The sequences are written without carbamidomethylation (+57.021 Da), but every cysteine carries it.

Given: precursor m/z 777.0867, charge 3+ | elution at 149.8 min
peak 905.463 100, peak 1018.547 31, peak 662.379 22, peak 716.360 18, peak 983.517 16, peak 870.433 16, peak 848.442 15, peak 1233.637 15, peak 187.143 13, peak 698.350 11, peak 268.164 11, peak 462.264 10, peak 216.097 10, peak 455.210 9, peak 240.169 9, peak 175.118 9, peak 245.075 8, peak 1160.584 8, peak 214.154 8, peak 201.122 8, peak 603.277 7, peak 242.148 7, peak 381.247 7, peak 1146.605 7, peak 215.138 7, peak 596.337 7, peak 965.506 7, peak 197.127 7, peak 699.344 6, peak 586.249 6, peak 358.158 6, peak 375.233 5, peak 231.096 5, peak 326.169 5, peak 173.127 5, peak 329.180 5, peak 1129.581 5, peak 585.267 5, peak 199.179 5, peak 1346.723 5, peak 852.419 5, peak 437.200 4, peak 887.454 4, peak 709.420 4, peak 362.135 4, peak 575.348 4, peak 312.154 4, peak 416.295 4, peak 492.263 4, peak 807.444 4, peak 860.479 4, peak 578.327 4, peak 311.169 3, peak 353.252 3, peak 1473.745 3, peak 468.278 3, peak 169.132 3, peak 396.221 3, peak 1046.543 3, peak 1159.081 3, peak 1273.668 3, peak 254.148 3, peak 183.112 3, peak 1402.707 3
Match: QLTEMLPGILSQLGADSLSSLR
Probability: 99%
Not ruled out: n/a
Chemical formula: C100H173N27O34S | Mass error: +1.0 ppm | Matched intensity: 82% | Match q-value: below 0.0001 | Protein: Transcription factor BTF3 (btf3l4, A0A671V1W6) | Location: 93-114 | Measured neutral mass: 2328.238 Da
Ion assignments: 905.463 y9, 1018.547 y10, 662.379 y6, 716.360 b6, 983.517 b9, 870.433 b8, 848.442 y8, 1233.637 y12, 187.143 int. LT-CO, 698.350 b6-H2O, 268.164 int. LPG, 462.264 y4, 216.097 int. SQ, 455.210 b4-NH3, 175.118 y1, 214.154 a2, 201.122 int. LS, 603.277 b5, 242.148 b2, 381.247 int. LPGI, 1146.605 y11, 215.138 int. LT, 596.337 int. PGILSQ, 965.506 b9-H2O, 197.127 int. LT-H2O, 586.249 b5-NH3, 375.233 y3, 231.096 int. TE, 326.169 b3-NH3, 173.127 int. LS-CO, 329.180 int. LSQ, 1129.581 y11-NH3, 585.267 b5-H2O, 1346.723 y13, 852.419 b8-H2O, 887.454 y9-H2O, 362.135 int. TEM, 575.348 y5, 807.444 y16^2+, 311.169 int. LSQ-H2O, 468.278 int. PGILS, 183.112 int. LS-H2O

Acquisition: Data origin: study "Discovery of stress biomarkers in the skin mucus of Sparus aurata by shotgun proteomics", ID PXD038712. The sample was prepared from Sparus aurata. Recorded for this sample: material: skin mucus; treatment: hypoxia. Protein digestion was performed with trypsin. Analysis was carried out on Q Exactive.